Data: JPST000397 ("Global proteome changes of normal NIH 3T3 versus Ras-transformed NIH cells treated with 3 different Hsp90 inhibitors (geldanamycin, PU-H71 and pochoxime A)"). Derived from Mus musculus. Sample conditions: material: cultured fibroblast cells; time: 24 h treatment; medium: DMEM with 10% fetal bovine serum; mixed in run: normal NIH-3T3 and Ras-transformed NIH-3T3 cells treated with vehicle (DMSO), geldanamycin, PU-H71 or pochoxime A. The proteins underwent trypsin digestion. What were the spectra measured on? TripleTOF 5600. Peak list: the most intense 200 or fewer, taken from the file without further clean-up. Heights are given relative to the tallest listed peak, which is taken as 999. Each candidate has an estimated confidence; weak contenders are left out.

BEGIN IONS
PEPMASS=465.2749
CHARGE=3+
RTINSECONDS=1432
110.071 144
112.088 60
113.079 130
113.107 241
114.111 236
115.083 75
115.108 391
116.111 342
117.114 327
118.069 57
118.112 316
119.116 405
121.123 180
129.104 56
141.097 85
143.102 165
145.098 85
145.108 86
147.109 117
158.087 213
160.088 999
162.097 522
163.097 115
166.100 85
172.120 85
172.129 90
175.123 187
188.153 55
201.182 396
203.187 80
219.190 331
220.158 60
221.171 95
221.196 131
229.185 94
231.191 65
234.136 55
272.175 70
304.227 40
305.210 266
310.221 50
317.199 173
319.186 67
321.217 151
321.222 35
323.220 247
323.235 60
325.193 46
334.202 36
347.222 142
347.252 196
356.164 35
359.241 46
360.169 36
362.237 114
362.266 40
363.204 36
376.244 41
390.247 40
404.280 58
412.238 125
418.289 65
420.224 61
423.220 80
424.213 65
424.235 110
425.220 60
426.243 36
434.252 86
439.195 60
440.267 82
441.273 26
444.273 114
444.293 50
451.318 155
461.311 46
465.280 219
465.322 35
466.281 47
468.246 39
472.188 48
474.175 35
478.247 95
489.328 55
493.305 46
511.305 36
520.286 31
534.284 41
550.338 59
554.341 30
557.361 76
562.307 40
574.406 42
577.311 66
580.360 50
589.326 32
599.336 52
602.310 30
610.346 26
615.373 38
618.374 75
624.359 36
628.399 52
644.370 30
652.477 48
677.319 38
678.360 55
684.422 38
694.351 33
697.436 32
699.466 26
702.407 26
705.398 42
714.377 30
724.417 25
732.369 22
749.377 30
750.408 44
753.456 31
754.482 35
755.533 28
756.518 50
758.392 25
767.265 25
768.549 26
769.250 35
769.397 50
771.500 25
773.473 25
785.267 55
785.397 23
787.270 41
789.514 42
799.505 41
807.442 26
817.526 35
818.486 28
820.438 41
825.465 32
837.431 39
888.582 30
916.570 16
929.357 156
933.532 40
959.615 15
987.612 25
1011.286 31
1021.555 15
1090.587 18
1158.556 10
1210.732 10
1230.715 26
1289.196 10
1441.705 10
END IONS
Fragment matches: 175.123: y1 | 478.247: y4 | 577.311: y5 | 678.360: y6 | 820.438: y8 | 933.532: y9 | 461.311: b1 | 574.406: b2 | 323.220: b3++ | 817.526: b5 | 987.612: b7 | 732.369: y7-NH3 | 557.361: b2-NH3 | 628.399: b3-NH3 | 799.505: b5-H2O | 465.280: parent+++ | 112.088: immonium R-NH3 | 113.107: tag reporter | 114.111: tag reporter | 115.108: tag reporter | 116.111: tag reporter | 117.114: tag reporter | 118.112: tag reporter | 119.116: tag reporter
Match: (+304.21)-RLAATVATMR [90%]
Molecular formula: C52[13C]7H108N19[15N]O16S | Monoisotopic mass: 1392.8178 Da | Mass error: -10.7 ppm | Matched intensity: 27% | Backbone bonds with an ion: 8 of 9 | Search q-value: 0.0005 | Protein match: Conserved oligomeric Golgi complex subunit 7 (Cog7, Q3UM29) | Location: 757-766 | Protein's organism: Mus musculus